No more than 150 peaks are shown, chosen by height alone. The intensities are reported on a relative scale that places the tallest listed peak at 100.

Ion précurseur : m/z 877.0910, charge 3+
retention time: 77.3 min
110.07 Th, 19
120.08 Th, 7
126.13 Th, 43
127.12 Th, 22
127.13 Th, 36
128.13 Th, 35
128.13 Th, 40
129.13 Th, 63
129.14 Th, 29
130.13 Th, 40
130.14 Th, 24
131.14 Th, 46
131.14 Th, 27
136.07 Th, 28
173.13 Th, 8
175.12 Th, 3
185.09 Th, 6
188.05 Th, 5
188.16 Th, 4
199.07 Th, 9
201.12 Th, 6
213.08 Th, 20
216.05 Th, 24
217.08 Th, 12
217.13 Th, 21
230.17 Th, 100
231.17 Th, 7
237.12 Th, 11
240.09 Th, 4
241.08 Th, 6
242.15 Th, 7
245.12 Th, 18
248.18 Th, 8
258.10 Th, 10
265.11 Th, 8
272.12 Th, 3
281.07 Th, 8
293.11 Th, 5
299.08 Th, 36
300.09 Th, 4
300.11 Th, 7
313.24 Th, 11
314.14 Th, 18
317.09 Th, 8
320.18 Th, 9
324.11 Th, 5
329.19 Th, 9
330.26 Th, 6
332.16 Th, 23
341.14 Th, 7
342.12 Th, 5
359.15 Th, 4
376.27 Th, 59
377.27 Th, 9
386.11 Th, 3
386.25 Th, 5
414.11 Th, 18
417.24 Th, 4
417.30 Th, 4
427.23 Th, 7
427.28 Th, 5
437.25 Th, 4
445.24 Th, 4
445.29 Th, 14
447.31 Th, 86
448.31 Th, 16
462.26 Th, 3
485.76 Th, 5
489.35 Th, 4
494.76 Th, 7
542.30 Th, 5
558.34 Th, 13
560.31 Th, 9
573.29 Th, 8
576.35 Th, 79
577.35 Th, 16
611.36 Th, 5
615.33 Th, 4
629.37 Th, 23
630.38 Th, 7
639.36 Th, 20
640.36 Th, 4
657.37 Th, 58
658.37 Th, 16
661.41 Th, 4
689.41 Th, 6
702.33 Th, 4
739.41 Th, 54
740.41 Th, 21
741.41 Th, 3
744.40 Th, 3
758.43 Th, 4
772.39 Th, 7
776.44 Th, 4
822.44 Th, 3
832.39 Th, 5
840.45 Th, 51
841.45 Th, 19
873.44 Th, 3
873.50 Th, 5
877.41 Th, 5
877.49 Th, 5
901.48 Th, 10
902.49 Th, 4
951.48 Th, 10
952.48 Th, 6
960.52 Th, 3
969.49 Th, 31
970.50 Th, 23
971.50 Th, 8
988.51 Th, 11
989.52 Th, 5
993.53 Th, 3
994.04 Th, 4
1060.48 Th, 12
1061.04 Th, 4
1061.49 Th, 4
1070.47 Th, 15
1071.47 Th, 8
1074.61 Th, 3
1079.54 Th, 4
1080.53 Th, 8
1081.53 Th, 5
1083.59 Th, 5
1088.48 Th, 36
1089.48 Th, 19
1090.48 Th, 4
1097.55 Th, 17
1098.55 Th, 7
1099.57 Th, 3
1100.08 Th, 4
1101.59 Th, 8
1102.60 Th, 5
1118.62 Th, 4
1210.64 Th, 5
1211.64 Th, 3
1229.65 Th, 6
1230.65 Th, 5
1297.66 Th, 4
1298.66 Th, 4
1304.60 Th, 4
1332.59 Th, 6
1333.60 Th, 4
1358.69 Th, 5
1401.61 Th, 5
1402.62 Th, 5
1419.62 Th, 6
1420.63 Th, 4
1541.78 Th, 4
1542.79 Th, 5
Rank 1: (+229.16)-DTDPDSK(+100.02)PFSLQETYEAK(+229.16)
Probability correct: 90%
Calculated monoisotopic mass: 2628.2849 Da; Error: -12.8 ppm; Matched intensity: 66%; Bonds covered: 10 of 17; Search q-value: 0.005
Matched peaks:
mz,ion
230.17,cleaved tag
447.31,y2
576.35,y3
129.13,reporter
376.27,y1
739.41,y4
840.45,y5
131.14,reporter
126.13,reporter
128.13,reporter
130.13,reporter
127.13,reporter
1088.48,b7
128.13,reporter
969.49,y6
129.14,reporter
136.07,Y immonium
131.14,reporter
130.14,reporter
332.16,int PFS
970.50,y6 isotope
127.12,reporter
740.41,y4 isotope
1089.48,b7 isotope
841.45,y5 isotope
314.14,int PFS-H2O
1097.55,y7
577.35,y3 isotope
448.31,y2 isotope
1070.47,b7-H2O
558.34,y3-H2O
1060.48,a7
951.48,y6-H2O
377.27,y1 isotope
1080.53,y7-NH3
1071.47,b7-H2O isotope
573.29,int PFSLQ
971.50,y6 2nd isotope
231.17,cleaved tag isotope
300.11,int PDS
1098.55,y7 isotope
341.14,int QET-H2O
120.08,F immonium
952.48,y6-H2O isotope
1332.59,b9
1419.62,b10
1542.79,y11 isotope
1401.61,b10-H2O
1402.62,b10-H2O isotope
1210.64,y8
1081.53,y7-NH3 isotope
1061.49,a7 isotope
1297.66,y9
1304.60,a9
1298.66,y9 isotope
1541.78,y11
445.24,int PFSL
1333.60,b9 isotope
1420.63,b10 isotope
1079.54,y7-H2O
1090.48,b7 2nd isotope
359.15,int QET
702.33,int PFSLQE
741.41,y4 2nd isotope
1211.64,y8 isotope
822.44,y5-H2O

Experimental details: The sample was prepared from Mus musculus. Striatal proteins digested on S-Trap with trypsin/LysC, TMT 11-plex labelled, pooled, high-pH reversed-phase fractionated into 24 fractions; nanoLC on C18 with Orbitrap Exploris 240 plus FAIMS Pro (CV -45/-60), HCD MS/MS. Recorded for this sample: run type: fraction series; material: striatum; mixed conditions: vehicle + L-dopa and sitagliptin + L-dopa; fraction: fraction 01. The sample was digested using trypsin. Spectra were recorded on Orbitrap Exploris 240 using HCD fragmentation.